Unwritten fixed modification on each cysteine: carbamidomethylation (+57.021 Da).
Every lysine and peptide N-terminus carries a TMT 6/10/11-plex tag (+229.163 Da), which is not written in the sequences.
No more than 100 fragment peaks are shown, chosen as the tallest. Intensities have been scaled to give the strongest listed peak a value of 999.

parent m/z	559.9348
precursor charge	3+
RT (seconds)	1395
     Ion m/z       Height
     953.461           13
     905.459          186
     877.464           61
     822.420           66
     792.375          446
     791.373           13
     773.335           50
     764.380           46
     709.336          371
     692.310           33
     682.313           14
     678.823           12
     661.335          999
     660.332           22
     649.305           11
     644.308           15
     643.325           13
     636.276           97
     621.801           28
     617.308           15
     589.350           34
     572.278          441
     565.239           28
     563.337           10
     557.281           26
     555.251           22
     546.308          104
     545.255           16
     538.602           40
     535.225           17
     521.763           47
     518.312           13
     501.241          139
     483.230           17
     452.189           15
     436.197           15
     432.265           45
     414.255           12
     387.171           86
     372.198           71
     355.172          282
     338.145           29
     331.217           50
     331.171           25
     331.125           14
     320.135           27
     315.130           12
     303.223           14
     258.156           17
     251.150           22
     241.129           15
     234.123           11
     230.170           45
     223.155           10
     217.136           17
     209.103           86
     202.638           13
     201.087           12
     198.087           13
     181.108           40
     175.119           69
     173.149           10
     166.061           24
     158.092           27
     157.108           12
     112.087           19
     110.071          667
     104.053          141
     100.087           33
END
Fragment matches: 175.119: y1+ +R, 436.197: y3+ +NM[Oxidation], 565.239: y4+ +E, 636.276: y5+ +A, 773.335: y6+ +H, 387.171: y6++, 331.217: b1+ +T, 432.265: b2+ +T, 546.308: b3+ +N, 661.335: b4+ +D, 792.375: b5+ +M, 905.459: b6+ +I, 521.763: b7++ +H, 557.281: b8++ +A, 621.801: b9++ +E, 678.823: b10++ +N, 157.108: y1-H2O+, 158.092: y1-NH3+, 258.156: y2-CH4SO+, 372.198: y3-CH4SO+, 501.241: y4-CH4SO+, 572.278: y5-CH4SO+, 709.336: y6-CH4SO+, 355.172: y6-CH4SO++, 822.420: y7-CH4SO+, 953.461: y8-CH4SO+, 414.255: b2-H2O+, 643.325: b4-H2O+, 644.308: b4-NH3+, 303.223: a1+, 518.312: a3+, 764.380: a5+, 877.464: a6+, 538.602: precursor-CH4SO+++, 181.108: internal HA-CO, 201.087: internal AE, 209.103: internal HA, 223.155: internal IH-CO, 251.150: internal IH, 315.130: internal AEN, 320.135: internal HAE-H2O, 331.125: internal TND, 338.145: internal HAE, 452.189: internal HAEN, 104.053: imm(M), 110.071: imm(H), 112.087: imm(R-NH3), 230.170: whole tag
Sequence: TTNDMIHAENM[Oxidation]R
Confidence: 0.99
Mods: oxidation on M11; Precursor error: +0.7 ppm; Matched intensity: 93%; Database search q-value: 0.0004; From protein: Moesin (Msn, O35763); Neutral mass: 1676.783 Da; Residues the ladder does not order: none

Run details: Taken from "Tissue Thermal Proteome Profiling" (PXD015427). Species sampled: Rattus norvegicus. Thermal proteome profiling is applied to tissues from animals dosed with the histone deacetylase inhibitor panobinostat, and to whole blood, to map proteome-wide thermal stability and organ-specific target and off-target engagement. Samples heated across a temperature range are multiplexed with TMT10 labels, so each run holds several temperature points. Enzymatic digestion was performed using trypsin. Mass spectrometer Q Exactive, fragmentation HCD.